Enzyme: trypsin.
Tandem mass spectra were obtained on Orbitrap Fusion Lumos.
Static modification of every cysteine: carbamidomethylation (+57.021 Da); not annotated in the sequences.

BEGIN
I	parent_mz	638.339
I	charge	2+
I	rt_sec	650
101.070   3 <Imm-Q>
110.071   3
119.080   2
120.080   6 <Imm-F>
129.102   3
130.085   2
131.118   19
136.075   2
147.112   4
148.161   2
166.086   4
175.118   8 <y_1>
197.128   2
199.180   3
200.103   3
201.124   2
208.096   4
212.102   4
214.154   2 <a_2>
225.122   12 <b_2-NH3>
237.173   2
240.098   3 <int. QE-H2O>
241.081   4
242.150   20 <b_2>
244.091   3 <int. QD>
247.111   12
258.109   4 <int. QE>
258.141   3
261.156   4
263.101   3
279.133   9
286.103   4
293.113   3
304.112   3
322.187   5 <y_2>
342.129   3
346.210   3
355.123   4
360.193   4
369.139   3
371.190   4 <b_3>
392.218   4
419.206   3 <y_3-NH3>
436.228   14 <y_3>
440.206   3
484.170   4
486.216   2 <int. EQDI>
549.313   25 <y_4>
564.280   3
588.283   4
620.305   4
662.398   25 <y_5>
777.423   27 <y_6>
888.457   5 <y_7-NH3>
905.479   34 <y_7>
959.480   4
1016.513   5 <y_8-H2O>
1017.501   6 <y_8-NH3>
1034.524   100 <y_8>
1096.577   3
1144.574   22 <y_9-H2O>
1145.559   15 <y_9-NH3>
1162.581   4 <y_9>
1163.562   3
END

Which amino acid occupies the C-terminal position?
Arginine, i.e. R.

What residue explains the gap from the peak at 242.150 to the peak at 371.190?
Between the peaks lies a gap of 129.040, matching glutamate (E), for which the residue mass is 129.043.

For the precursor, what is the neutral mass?
1274.663 Da, where the mass equals 2 times (m/z − 1.00728).

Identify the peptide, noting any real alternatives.
IQEQDIINFR
Match confidence: high

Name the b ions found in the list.
b2 and b3.

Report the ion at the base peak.
mz=1034.524; ion=y_8; description=the last 8 residues (EQDIINFR), charge 1+

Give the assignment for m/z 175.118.
The identity of the m/z 175.118 peak is y_1: the last residue (R), charge 1+.

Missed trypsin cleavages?
The peptide contains none.